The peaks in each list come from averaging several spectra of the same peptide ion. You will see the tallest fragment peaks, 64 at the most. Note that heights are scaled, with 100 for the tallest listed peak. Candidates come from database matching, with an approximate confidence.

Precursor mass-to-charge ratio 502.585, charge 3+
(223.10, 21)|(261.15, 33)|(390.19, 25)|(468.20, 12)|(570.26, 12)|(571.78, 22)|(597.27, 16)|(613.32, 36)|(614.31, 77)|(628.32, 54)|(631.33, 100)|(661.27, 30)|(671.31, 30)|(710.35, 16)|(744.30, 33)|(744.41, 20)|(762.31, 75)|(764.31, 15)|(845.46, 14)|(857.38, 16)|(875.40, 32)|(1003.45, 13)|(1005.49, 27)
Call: SYLHC[Carbamidomethyl]TLQLENK
Estimated confidence: 99%
Modified residues: carbamidomethylation on C5
Molecular formula: C65H104N18O21S
Theoretical neutral mass: 1504.7344 Da
Explained intensity: 90%
Backbone bonds with an ion: 9 of 11
Order not shown by the fragments: S1-Y2, N11-K12
Fragment annotation:
| m/z | ion |
|---|---|
| 631.33 | y5 |
| 614.31 | y5-NH3 |
| 762.31 | b6 |
| 628.32 | y10 2+ |
| 613.32 | y5-H2O |
| 744.30 | b6-H2O |
| 261.15 | y2 |
| 875.40 | b7 |
| 671.31 | b11-H2O 2+ |
| 661.27 | b5 |
| 1005.49 | y8 |
| 390.19 | y3 |
| 571.78 | y9 2+ |
| 223.10 | a2 |
| 744.41 | y6 |
| 857.38 | b7-H2O |
| 845.46 | y7 |
| 1003.45 | b8 |

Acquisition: Sample species: Zea mays. Ion dissociation was performed by CID.